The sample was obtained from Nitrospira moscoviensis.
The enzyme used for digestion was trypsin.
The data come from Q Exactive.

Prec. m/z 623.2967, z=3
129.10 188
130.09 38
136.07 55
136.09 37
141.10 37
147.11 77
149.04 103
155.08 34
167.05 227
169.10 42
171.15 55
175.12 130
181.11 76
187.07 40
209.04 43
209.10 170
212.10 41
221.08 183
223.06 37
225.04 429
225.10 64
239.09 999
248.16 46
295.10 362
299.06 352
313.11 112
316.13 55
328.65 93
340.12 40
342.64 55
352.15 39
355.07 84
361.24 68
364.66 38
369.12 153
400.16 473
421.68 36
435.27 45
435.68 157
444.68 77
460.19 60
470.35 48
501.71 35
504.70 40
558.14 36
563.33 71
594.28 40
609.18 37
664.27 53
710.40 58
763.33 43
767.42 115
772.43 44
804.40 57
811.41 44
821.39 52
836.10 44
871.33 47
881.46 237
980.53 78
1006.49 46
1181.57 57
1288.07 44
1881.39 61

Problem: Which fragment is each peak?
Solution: 175.12: y1, 435.27: y3, 563.33: y4, 710.40: y5, 767.42: y6, 881.46: y7, 980.53: y8, 187.07: b2, 444.68: b9^2+, 460.19: b5-H2O, 342.64: b7-H2O^2+, 400.16: b8-H2O^2+, 435.68: b9-H2O^2+, 212.10: internal-GPG

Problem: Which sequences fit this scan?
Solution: EGPGHSHDAVNGFQFLR (99%)

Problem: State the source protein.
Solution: S-transferase (yqjG, A0A0K2GH94), residues 88 to 104.

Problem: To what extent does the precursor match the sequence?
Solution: The expected m/z is 623.2993, making the error -4.2 ppm.